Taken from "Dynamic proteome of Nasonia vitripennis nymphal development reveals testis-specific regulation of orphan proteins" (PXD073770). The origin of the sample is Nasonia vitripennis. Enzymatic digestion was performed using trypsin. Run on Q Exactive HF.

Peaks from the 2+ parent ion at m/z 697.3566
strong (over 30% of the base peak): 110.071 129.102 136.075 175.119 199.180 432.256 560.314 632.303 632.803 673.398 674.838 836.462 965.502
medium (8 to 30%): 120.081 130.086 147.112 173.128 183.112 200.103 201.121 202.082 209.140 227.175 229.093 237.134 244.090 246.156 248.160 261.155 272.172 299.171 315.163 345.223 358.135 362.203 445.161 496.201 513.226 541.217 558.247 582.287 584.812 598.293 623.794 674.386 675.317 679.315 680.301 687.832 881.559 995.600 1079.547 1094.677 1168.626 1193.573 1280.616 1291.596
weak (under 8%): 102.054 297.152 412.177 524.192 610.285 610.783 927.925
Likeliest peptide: LSNNEYIQSVAR (high)
Formula: C59H96N18O21; Calculated mass: 1392.6997 Da; Matched intensity: 52%; Cleavages seen: 11 of 11; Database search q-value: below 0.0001; Measured neutral mass: 1392.699 Da; Order taken from the database: none
Matched peaks: y1 at 175.12 | y2 at 246.16 | y3 at 345.22 | y4 at 432.26 | y5 at 560.31 | y6 at 673.40 | y7 at 836.46 | y8 at 965.50 | y9 at 1079.55 | y11 at 1280.62 | b2 at 201.12 | b3 at 315.16 | b5 at 558.25 | y11-NH3++ at 632.30 | b2-H2O at 183.11 | b3-H2O at 297.15 | b4-NH3 at 412.18 | a2 at 173.13 | int SN at 202.08 | int NN at 229.09 | int NE at 244.09 | int NNE at 358.14 | imm E at 102.05 | imm Y at 136.08 | y11-NH3++ isotope at 632.80